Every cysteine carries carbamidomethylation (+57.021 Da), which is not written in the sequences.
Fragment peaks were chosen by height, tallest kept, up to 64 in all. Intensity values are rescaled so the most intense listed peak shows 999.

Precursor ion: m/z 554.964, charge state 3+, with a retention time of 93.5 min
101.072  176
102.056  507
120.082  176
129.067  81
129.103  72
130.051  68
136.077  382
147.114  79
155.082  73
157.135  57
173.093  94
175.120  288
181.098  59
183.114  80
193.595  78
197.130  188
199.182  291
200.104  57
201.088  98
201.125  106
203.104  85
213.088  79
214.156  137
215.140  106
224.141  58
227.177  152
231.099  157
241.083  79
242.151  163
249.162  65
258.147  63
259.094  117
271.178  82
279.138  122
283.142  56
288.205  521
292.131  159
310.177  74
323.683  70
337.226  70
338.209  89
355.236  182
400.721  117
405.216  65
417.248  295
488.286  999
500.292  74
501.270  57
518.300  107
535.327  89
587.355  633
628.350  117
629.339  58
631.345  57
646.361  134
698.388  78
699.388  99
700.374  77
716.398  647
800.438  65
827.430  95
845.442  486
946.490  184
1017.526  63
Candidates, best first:
1. QLLYQATEEVAELR	0.99
Elemental formula: C73H119N19O25 | Bond coverage: 12 of 13 | Organism: Homo sapiens | Observed mass: 1661.870 Da
Annotated peaks:
* 101.072 = a1
* 102.056 = imm E
* 136.077 = imm Y
* 155.082 = int AT-H2O
* 173.093 = int AT
* 175.120 = y1
* 199.182 = int LL-CO
* 200.104 = int QA
* 201.088 = int AE
* 203.104 = int TE-CO
* 213.088 = int TE-H2O
* 214.156 = a2
* 224.141 = b2-H2O
* 227.177 = int LL
* 231.099 = int TE
* 241.083 = int EE-H2O
* 242.151 = b2
* 259.094 = int EE
* 271.178 = y2-NH3
* 288.205 = y2
* 292.131 = int YQ
* 337.226 = b3-H2O
* 338.209 = b3-NH3
* 355.236 = b3
* 405.216 = int LYQ
* 417.248 = y3
* 488.286 = y4
* 500.292 = b4-H2O
* 501.270 = b4-NH3
* 518.300 = b4
* 587.355 = y5
* 628.350 = b5-H2O
* 629.339 = b5-NH3
* 646.361 = b5
* 698.388 = y6-H2O
* 699.388 = b6-H2O
* 700.374 = b6-NH3
* 716.398 = y6
* 800.438 = b7-H2O
* 827.430 = y7-H2O
* 845.442 = y7
* 946.490 = y8
* 1017.526 = y9

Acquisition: Taxon: Homo sapiens. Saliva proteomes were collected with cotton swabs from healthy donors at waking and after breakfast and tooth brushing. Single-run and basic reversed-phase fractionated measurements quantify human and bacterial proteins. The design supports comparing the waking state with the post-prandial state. Sample details: material: saliva; clinical group: healthy; fraction: 4. The proteins had been digested by trypsin. Precursor fragmentation: HCD.